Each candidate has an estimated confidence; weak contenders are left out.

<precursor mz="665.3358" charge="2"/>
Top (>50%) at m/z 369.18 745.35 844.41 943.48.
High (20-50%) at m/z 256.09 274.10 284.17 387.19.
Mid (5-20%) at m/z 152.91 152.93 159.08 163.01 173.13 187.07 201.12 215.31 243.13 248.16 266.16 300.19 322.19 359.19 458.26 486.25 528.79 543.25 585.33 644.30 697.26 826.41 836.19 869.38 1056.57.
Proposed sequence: DASLVVTTSGDHK
Estimated confidence: secure
Mods: none; Chemical formula: C55H92N16O22; Calculated mass: 1328.6572 Da; Precursor error: -0.1 ppm; Matched intensity: 88%; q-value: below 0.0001; From protein: Angio-associated migratory cell protein (AAMP, Q13685); Measured neutral mass: 1328.657 Da; Stretches of unproven order: D1-A2, S9-D11, H12-K13
Ions assigned:
ion	m/z
y8+	844.41
y7+	745.35
y9+	943.48
b4-H2O+	369.18
b3+	274.10
b4+	387.19
b3-H2O+	256.09
y2+	284.17
y6+	644.30
b5+	486.25
a2+	159.08
SL internal	201.12
y10+	1056.57
b2+	187.07
y10++	528.79
SLV internal	300.19
y5+	543.25
a4+	359.19
a5+	458.26
SL-CO internal	173.13
y8-H2O+	826.41
b6+	585.33
y2-H2O+	266.16

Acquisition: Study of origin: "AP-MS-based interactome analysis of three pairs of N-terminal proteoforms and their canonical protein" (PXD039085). Biological source: Homo sapiens. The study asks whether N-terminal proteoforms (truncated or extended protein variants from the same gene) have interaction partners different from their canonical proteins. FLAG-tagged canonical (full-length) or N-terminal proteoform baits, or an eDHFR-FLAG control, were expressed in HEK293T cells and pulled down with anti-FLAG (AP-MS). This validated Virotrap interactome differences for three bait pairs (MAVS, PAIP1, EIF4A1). Conditions of this sample: strain: HEK293T; material: cells (anti-FLAG pull-down from lysate); treatment: bait PAIP1-FLAG canonical (full-length). Digestion protease: trypsin. MS instrument: Q Exactive HF | fragmentation: HCD.